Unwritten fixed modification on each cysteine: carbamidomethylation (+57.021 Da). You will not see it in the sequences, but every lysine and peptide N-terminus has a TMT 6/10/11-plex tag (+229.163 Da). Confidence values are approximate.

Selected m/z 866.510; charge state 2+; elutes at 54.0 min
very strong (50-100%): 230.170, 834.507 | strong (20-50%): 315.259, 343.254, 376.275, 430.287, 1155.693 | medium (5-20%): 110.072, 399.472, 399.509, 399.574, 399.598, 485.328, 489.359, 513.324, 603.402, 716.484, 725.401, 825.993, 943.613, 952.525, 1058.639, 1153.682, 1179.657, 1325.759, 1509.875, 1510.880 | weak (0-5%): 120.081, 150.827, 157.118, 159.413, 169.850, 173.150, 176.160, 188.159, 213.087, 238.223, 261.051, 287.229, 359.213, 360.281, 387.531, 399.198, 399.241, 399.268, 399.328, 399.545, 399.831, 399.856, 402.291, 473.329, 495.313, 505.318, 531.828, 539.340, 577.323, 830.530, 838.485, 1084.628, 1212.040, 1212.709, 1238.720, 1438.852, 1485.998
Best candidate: ISM[Oxidation]PDLNLNLK
Certainty: secure
PTMs: oxidation on M3 | Explained intensity: 71% | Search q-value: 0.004 | Organism: Rattus norvegicus | Precursor neutral mass: 1731.005 Da | Order not shown by the fragments: none
Fragment matches: 230.17 = cleaved tag, 315.26 = a(1), 343.25 = b(1), 376.28 = y(1), 402.29 = a(2), 430.29 = b(2), 489.36 = y(2), 513.32 = b(3)-CH4SO, 577.32 = b(3), 603.40 = y(3), 716.48 = y(4), 725.40 = b(5)-CH4SO, 830.53 = y(5), 834.51 = prec-CH4SO(2+), 838.49 = b(6)-CH4SO, 943.61 = y(6), 952.53 = b(7)-CH4SO, 1058.64 = y(7), 1155.69 = y(8), 1179.66 = b(9)-CH4SO, 1325.76 = y(10)-CH4SO

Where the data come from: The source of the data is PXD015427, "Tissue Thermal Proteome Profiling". The sample is from Rattus norvegicus. Enzymatic digestion was performed using trypsin. MS instrument: Q Exactive | fragmentation: HCD.